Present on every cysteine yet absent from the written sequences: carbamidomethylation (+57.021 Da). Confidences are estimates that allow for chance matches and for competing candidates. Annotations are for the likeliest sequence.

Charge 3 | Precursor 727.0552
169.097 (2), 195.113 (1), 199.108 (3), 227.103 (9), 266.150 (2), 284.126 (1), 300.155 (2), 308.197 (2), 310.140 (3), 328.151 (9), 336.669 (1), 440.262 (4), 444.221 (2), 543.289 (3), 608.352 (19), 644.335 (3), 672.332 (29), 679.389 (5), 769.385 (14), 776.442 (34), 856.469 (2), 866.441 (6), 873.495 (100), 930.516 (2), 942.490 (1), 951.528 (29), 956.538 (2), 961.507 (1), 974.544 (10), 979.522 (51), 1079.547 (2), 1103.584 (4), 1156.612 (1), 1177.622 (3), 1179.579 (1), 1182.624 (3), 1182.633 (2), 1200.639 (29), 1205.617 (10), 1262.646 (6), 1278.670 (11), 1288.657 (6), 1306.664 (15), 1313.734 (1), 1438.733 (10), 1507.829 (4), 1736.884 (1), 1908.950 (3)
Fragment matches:
440.262,y4
608.352,y6
679.389,y7
776.442,y8
873.495,y9
974.544,y10
1103.584,y11
1200.639,y12
1313.734,y13
1507.829,y15
444.221,b4
543.289,b5
672.332,b6
336.669,b6++
769.385,b7
866.441,b8
979.522,b9
1205.617,b11
1306.664,b12
856.469,y9-NH3
956.538,y10-H2O
1182.624,y12-H2O
961.507,b9-H2O
1288.657,b12-H2O
644.335,a6
951.528,a9
1177.622,a11
1278.670,a12
169.097,internal PA
195.113,internal PP
199.108,internal TP
227.103,internal EP
266.150,internal PPA
300.155,internal AEV
308.197,internal PPL
310.140,internal PET-H2O
328.151,internal PET
Sequence: SRAEVEPPLPETPPAPAPAPR, probability 0.99
Mods: none | Molecular formula: C97H155N27O30 | Mass error: +0.2 ppm | Cleavages seen: 13 of 20 | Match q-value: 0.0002 | Taxon: Trichoplusia ni | Measured neutral mass: 2178.144 Da

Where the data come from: Species listed for the study: Spodoptera frugiperda and Trichoplusia ni. Cleavage enzyme: trypsin. These are deconvoluted peaks, so an ion of higher charge, the precursor included, can appear at its 1+ m/z.